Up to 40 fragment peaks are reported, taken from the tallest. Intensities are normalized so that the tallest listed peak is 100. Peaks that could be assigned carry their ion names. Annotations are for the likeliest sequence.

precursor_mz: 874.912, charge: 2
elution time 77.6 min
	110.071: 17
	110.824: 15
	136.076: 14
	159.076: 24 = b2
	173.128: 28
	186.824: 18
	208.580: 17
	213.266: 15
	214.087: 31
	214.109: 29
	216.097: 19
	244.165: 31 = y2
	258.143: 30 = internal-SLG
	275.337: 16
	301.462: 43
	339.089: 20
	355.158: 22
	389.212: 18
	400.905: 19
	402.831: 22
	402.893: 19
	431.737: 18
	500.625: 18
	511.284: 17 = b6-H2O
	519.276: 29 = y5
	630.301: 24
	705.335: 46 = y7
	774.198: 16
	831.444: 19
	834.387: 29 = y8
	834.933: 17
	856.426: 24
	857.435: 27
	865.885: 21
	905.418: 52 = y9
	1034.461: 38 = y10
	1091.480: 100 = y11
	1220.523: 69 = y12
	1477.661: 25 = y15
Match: ASLGSLEGEAEGETSSPK
Confidence in the match: firm, 99%
Share of listed intensity explained: 46%
Bonds covered: 10 of 17
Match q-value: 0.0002
Order not fixed by the main ion series: A1-S2, G4-L6, G12-E13, T14-S16, P17-K18

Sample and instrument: Derived from Sus scrofa domesticus. Cleaved with trypsin. The spectra come from Q Exactive HF, and fragmentation was by HCD.